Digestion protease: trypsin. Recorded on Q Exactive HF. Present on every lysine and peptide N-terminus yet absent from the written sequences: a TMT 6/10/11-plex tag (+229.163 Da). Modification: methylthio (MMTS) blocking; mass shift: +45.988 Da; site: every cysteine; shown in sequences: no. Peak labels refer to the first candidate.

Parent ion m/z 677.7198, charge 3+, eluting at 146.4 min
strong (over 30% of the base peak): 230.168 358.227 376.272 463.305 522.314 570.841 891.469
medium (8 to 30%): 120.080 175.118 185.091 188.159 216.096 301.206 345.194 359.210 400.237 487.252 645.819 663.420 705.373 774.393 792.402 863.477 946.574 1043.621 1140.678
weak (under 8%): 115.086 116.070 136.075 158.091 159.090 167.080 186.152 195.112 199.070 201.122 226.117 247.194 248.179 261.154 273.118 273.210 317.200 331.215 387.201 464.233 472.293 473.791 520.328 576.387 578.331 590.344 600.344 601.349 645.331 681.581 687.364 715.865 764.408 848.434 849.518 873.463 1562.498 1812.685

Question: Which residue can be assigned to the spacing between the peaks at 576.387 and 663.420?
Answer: That is a gap of 87.033, so it matches serine (S) (residue mass 87.032).

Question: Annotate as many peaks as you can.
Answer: 230.168 is intact tag, 570.841 is y(9)++, 463.305 is y(2), 891.469 is b(7), 376.272 is y(1), 522.314 is y(8)++, 358.227 is b(2), 792.402 is b(6), 946.574 is y(7), 705.373 is b(5), 774.393 is b(6)-H2O, 863.477 is a(7), 663.420 is y(4), 301.206 is b(1), 1043.621 is y(8), 185.091 is int(PS), 1140.678 is y(9), 473.791 is y(7)++, 764.408 is a(6), 136.075 is Y immonium, 201.122 is int(SL), 576.387 is y(3), 873.463 is b(7)-H2O, 273.210 is a(1), 849.518 is y(6), 687.364 is b(5)-H2O, 167.080 is int(PS-H2O), 195.112 is int(PP)

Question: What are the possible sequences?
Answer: AGPYSSVPPPSVSLSK
How sure: 0.99

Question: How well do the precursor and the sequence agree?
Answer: The calculated value is m/z 677.7224, and the resulting error is -3.8 ppm.

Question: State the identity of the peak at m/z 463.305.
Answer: m/z 463.305: y(2), the last 2 residues (SK), charge 1+.

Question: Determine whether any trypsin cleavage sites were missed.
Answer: There are none.